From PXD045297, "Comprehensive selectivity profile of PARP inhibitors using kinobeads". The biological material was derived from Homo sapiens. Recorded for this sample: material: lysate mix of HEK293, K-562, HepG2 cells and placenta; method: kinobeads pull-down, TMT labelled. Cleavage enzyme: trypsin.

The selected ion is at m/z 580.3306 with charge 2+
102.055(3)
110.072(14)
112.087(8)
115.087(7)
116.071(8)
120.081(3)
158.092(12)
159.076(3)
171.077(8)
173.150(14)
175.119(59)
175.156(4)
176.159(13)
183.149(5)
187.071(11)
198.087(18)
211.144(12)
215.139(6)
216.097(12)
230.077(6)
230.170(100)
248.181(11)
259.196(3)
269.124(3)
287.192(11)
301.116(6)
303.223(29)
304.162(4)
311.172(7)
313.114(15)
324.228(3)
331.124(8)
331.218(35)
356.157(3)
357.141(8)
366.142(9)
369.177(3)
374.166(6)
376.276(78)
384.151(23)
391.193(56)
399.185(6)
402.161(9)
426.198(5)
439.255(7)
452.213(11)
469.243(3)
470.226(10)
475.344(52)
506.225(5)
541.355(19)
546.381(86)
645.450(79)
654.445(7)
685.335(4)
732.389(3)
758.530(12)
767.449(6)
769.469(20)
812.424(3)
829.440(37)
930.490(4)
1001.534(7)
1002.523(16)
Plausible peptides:
  (+229.16)-TPLLDSER (confidence 99%)
Formula: C47[13C]4H87N12[15N]O17; Calculated monoisotopic mass: 1158.6447 Da; Backbone bonds with an ion: 7 of 7; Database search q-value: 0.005; Organism: Homo sapiens; Measured neutral mass: 1158.647 Da; Termini: one end was not made by the enzyme
Fragment matches:
ion	m/z
imm E	102.055
imm R-NH3	112.087
y1-NH3	158.092
y1	175.119
intact tag	230.170
a1	303.223
y2	304.162
internal PLL	324.228
b1	331.218
y3-NH3	374.166
y3	391.193
internal PLLD	439.255
y4	506.225
b3	541.355
b4	654.445
y6	732.389
b5	769.469
y7	829.440